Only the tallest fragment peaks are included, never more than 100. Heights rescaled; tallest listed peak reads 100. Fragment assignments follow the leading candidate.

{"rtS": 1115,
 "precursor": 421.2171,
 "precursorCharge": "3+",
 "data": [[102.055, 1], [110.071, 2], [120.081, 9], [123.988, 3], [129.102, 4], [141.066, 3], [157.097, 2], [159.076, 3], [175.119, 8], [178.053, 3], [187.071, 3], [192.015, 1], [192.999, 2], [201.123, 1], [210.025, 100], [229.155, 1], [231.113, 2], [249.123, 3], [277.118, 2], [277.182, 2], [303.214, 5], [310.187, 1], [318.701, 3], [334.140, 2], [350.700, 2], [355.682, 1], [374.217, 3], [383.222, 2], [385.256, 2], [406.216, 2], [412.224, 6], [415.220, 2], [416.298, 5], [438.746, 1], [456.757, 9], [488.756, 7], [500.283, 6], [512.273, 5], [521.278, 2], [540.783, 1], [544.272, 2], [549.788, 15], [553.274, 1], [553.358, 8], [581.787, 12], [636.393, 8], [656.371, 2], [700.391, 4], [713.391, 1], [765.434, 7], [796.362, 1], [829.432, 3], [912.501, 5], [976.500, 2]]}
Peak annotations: 175.12 y1 +R, 303.21 y2 +K, 416.30 y3 +L, 553.36 y4 +H, 277.18 y4^2+, 700.39 y5 +M[Oxidation], 350.70 y5^2+, 829.43 y6 +E, 415.22 y6^2+, 976.50 y7 +F, 488.76 y7^2+, 553.27 y8^2+ +E, 581.79 y9^2+ +G, 157.10 b2 +VG, 636.39 y5-CH4SO, 318.70 y5-CH4SO^2+, 765.43 y6-CH4SO, 383.22 y6-CH4SO^2+, 406.22 y6-H2O^2+, 912.50 y7-CH4SO, 456.76 y7-CH4SO^2+, 521.28 y8-CH4SO^2+, 549.79 y9-CH4SO^2+, 129.10 a2, 334.14 GEF internal, 102.06 imm(E), 110.07 imm(H), 120.08 imm(F)
Suggested sequence: VGEFEM[Oxidation]HLKR - very strong
Mods: oxidation on M6
Chemical formula: C55H88N16O16S
Precursor mass error: +0.8 ppm
Explained intensity: 46%
Bond coverage: 9 of 9
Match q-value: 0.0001
Measured neutral mass: 1260.629 Da
Stretches of unproven order: none

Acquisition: The sample was sourced from Lathyrus oleraceus. The study asks how lipids move from the chloroplast envelope to the thylakoid membrane, testing for direct membrane contacts. Pea chloroplast membranes were split into inner envelope and thylakoid fractions and then separated on continuous sucrose gradients. Serial gradient fractions were profiled by proteomics to find proteins enriched in an intermediate-density membrane population. Conditions of this sample: material: chloroplast membrane fraction; extract: sucrose gradient membrane fraction, in-gel tryptic digest. The proteins underwent trypsin digestion. The instrument in this experiment was Orbitrap Eclipse.